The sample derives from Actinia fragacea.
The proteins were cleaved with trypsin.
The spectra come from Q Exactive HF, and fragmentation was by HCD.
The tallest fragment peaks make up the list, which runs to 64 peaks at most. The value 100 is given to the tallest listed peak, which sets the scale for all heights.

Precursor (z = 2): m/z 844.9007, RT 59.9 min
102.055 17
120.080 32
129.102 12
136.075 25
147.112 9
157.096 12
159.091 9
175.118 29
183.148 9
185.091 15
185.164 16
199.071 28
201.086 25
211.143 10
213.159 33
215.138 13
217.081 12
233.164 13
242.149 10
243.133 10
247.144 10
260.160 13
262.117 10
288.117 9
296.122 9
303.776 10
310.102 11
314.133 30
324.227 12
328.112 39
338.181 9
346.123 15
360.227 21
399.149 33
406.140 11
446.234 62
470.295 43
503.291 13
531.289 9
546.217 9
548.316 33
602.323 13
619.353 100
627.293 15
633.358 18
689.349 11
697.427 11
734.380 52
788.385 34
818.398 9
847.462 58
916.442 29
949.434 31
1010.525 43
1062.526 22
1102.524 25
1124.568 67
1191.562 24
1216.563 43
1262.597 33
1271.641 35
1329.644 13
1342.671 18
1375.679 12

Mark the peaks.
immonium E 102.055
a2 157.096
y1 175.118
b2 185.091
b3-H2O 296.122
b3 314.133
y4 503.291
b6 627.293
y6 689.349
y7 818.398
y8 949.434
y9 1062.526
y10 1191.562
y11 1262.597
y12 1375.679

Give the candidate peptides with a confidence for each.
#1 SPELAEIMEADQLSR: 90%

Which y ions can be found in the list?
y1, y4, y6, y7, y8, y9, y10, y11 and y12.